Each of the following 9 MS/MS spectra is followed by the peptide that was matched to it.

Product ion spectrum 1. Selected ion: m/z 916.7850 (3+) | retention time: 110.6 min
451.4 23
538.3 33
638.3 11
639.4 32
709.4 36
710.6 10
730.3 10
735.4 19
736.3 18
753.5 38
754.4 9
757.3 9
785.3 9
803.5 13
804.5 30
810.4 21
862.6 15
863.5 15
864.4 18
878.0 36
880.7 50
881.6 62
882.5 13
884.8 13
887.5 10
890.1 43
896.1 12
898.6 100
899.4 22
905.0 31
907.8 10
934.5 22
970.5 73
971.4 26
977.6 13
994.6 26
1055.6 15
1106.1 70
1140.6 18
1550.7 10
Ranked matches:
1. [TMTpro]-ASFVTC[Carbamidomethyl]PC[Carbamidomethyl]C[Carbamidomethyl]YGFIQNTSK[TMTpro] (99%)
Chemical formula: C108[13C]14H188N26[15N]4O35S3 | Mass error: -1.3 ppm | Protein's organism: Homo sapiens | Residues the ladder does not order: A1-V4, P7-Y10
What each peak is:
| m/z | ion |
|---|---|
| 451.4 | y1 |
| 538.3 | y2 |
| 639.4 | y3 |
| 753.5 | y4 |
| 881.6 | y5 |
| 994.6 | y6 |
| 890.1 | y12^2 |
| 709.4 | b4 |
| 810.4 | b5 |
| 970.5 | b6 |
| 1550.7 | b10 |
| 804.5 | b11^2 |
| 878.0 | b12^2 |
| 934.5 | b13^2 |
| 1055.6 | b15^2 |
| 1106.1 | b16^2 |
| 735.4 | y4-18 |
| 864.4 | y5-17 |
| 977.6 | y6-17 |
| 1140.6 | b17-18^2 |
| 710.6 | b4 iso1 |
| 754.4 | y4 iso1 |
| 882.5 | y5 iso1 |
| 971.4 | b6 iso1 |

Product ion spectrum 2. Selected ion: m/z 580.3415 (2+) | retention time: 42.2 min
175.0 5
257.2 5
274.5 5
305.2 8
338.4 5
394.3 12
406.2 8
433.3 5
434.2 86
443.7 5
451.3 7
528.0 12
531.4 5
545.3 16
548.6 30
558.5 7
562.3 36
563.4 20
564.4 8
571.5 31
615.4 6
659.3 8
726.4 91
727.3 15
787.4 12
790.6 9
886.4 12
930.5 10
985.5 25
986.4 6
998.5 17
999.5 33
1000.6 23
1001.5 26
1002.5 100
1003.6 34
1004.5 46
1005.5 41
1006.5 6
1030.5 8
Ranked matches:
1. [TMTpro]-EPQQVVR (99%)
Chemical formula: C44[13C]7H87N13[15N]2O15 | Mass error: +0.2 ppm | Protein's organism: Homo sapiens | Residues the ladder does not order: none
What each peak is:
| m/z | ion |
|---|---|
| 175.0 | y1 |
| 726.4 | y6 |
| 434.2 | b1 |
| 531.4 | b2 |
| 659.3 | b3 |
| 787.4 | b4 |
| 886.4 | b5 |
| 985.5 | b6 |
| 257.2 | y2-17 |
| 406.2 | a1 |
| 571.5 | p-18^2 |
| 727.3 | y6 iso1 |
| 986.4 | b6 iso1 |

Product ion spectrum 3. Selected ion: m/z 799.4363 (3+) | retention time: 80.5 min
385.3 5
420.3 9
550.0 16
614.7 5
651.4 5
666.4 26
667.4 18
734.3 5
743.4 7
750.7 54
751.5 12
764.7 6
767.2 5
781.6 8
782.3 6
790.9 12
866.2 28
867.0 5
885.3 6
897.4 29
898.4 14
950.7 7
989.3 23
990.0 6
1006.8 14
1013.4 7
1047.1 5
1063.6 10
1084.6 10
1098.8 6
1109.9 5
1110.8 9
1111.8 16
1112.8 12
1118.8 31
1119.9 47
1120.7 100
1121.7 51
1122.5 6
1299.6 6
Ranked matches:
1. [TMTpro]-DSSSTDSANEK[TMTpro]PALIPR (99%)
Chemical formula: C89[13C]14H172N24[15N]4O36 | Mass error: +1.3 ppm | Protein's organism: Homo sapiens | Residues the ladder does not order: S2-T5, S7-N9, P12-L14, I15-P16
What each peak is:
| m/z | ion |
|---|---|
| 385.3 | y3 |
| 666.4 | y6 |
| 1098.8 | y7 |
| 550.0 | y7^2 |
| 614.7 | y8^2 |
| 750.7 | y11^2 |
| 989.3 | y16^2 |
| 420.3 | b1 |
| 782.3 | b5 |
| 897.4 | b6 |
| 866.2 | b11^2 |
| 1006.8 | b14^2 |
| 1111.8 | b16^2 |
| 898.4 | b6 iso1 |

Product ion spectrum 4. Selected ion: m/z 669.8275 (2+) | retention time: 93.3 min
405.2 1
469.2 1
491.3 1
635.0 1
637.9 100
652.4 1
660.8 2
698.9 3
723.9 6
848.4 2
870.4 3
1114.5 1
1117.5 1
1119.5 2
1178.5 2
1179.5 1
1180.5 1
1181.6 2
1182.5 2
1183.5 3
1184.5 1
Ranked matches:
1. [TMTpro]-WSYEM[Oxidation]FR (90%)
Chemical formula: C56[13C]7H88N12[15N]2O16S | Mass error: +0.4 ppm | Protein's organism: Homo sapiens | Residues the ladder does not order: W1-E4, M5-R7
What each peak is:
| m/z | ion |
|---|---|
| 469.2 | y3 |
| 870.4 | b4 |
| 660.8 | p-18^2 |

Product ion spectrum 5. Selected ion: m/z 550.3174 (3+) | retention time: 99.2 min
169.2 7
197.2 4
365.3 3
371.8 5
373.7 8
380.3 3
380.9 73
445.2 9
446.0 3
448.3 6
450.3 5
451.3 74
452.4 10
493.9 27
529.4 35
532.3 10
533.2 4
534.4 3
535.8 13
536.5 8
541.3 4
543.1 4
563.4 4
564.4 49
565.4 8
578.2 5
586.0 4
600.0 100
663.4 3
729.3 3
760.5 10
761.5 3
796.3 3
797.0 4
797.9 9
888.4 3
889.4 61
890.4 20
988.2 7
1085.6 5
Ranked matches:
1. [TMTpro]-YFGGC[Carbamidomethyl]PVIK[TMTpro] (99%)
Chemical formula: C65[13C]14H123N13[15N]4O18S | Mass error: -0.0 ppm | Protein's organism: Homo sapiens | Residues the ladder does not order: Y1-G4
What each peak is:
| m/z | ion |
|---|---|
| 451.3 | y1 |
| 564.4 | y2 |
| 663.4 | y3 |
| 760.5 | y4 |
| 380.9 | y4^2 |
| 729.3 | b4 |
| 365.3 | b4^2 |
| 889.4 | b5 |
| 445.2 | b5^2 |
| 493.9 | b6^2 |
| 1085.6 | b7 |
| 600.0 | b8^2 |
| 371.8 | y4-18^2 |
| 452.4 | y1 iso1 |
| 565.4 | y2 iso1 |
| 761.5 | y4 iso1 |
| 890.4 | b5 iso1 |

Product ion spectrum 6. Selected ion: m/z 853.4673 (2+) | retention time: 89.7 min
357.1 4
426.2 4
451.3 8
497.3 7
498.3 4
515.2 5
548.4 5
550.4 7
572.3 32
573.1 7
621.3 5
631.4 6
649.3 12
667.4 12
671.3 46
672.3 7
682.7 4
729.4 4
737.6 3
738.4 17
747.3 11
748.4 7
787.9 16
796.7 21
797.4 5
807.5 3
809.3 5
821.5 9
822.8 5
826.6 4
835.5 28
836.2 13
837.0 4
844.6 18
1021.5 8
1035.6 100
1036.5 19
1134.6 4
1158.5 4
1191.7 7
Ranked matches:
1. [Acetyl]-AATASAGVPATVSEK[TMTpro] (99%)
Chemical formula: C67[13C]7H125N17[15N]2O26 | Mass error: -1.1 ppm | Protein's organism: Homo sapiens | Residues the ladder does not order: A2-A4, S5-A6, P9-V12, S13-E14
What each peak is:
| m/z | ion |
|---|---|
| 451.3 | y1 |
| 667.4 | y3 |
| 1035.6 | y7 |
| 1134.6 | y8 |
| 1191.7 | y9 |
| 796.7 | y14^2 |
| 357.1 | b4 |
| 515.2 | b6 |
| 572.3 | b7 |
| 671.3 | b8 |
| 649.3 | y3-18 |
| 787.9 | y14-18^2 |
| 426.2 | b5-18 |
| 497.3 | b6-18 |
| 821.5 | b10-18 |
| 1021.5 | b12-18 |
| 844.6 | p-18^2 |
| 573.1 | b7 iso1 |
| 672.3 | b8 iso1 |
| 1036.5 | y7 iso1 |

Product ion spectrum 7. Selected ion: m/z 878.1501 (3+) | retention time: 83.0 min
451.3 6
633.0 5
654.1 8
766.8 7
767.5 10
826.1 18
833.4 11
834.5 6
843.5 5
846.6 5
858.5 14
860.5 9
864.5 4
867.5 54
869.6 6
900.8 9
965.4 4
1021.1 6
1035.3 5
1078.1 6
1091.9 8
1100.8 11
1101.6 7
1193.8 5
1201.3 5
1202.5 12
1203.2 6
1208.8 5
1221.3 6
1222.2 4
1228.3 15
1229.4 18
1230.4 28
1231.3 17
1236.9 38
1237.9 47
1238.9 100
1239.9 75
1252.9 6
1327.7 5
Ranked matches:
1. [TMTpro]-NREELGFRPEYSASQLK[TMTpro] (90%)
Chemical formula: C104[13C]14H188N28[15N]4O35 | Mass error: +0.7 ppm | Protein's organism: Homo sapiens | Residues the ladder does not order: N1-E3, L5-R8, P9-E10, Y11-Q15
What each peak is:
| m/z | ion |
|---|---|
| 451.3 | y1 |
| 1100.8 | y7 |
| 900.8 | y13^2 |
| 965.4 | y14^2 |
| 833.4 | b4 |
| 654.1 | b8^2 |
| 766.8 | b10^2 |
| 1035.3 | b15^2 |
| 1091.9 | b16^2 |
| 834.5 | b4 iso1 |
| 1101.6 | y7 iso1 |

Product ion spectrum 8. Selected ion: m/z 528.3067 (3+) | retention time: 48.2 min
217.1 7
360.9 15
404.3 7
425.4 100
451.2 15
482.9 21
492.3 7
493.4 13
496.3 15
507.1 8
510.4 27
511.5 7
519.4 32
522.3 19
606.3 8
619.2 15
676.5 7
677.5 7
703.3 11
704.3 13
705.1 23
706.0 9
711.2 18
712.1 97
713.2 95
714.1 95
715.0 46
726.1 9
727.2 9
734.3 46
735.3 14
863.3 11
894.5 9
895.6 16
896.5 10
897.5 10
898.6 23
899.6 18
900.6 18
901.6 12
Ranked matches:
1. [TMTpro]-ANEDELK[TMTpro]R (90%)
Chemical formula: C55[13C]14H117N15[15N]4O22 | Mass error: +0.7 ppm | Protein's organism: Homo sapiens | Residues the ladder does not order: A1-E3, L6-K7
What each peak is:
| m/z | ion |
|---|---|
| 360.9 | y3^2 |
| 425.4 | y4^2 |
| 482.9 | y5^2 |
| 619.2 | b3 |
| 734.3 | b4 |
| 863.3 | b5 |
| 705.1 | b7^2 |
| 522.3 | p-18^3 |
| 735.3 | b4 iso1 |

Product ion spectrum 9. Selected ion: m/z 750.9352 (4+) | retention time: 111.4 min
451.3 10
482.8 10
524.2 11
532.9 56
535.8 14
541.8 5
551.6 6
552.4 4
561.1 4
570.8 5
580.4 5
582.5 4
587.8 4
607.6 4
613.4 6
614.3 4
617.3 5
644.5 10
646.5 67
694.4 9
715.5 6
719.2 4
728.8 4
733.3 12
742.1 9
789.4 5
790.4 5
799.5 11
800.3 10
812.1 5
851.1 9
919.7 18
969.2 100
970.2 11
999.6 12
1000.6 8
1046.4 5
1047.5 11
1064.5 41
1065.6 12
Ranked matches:
1. [TMTpro]-NIK[TMTpro]PLLSTFSQVPGSENEK[TMTpro] (99%)
Chemical formula: C116[13C]21H225N27[15N]6O40 | Mass error: +0.1 ppm | Protein's organism: Homo sapiens | Residues the ladder does not order: N1-K3, P4-L6, S7-F9, P13-E16
What each peak is:
| m/z | ion |
|---|---|
| 451.3 | y1 |
| 580.4 | y2 |
| 694.4 | y3 |
| 1064.5 | y7 |
| 532.9 | y7^2 |
| 582.5 | y8^2 |
| 646.5 | y9^2 |
| 482.8 | b3^2 |
| 644.5 | b6^2 |
| 812.1 | b9^2 |
| 919.7 | b11^2 |
| 969.2 | b12^2 |
| 1047.5 | y7-17 |
| 1065.6 | y7 iso1 |

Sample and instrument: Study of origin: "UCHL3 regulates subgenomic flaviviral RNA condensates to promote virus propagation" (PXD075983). Sample organism: Homo sapiens. Conditions of this sample: strain: HEK293; material: streptavidin pulldown of cell lysate; extract: biotinylated proteins (BASU proximity labelling, streptavidin enrichment); mixed conditions: ZIKV sfRNA-BoxB or control RNA motif, Zika virus or mock infection. Proteolysis: trypsin. Instrument used: Q Exactive HF. Fragmentation used: CID. Fragment tolerance: 0.5 m/z.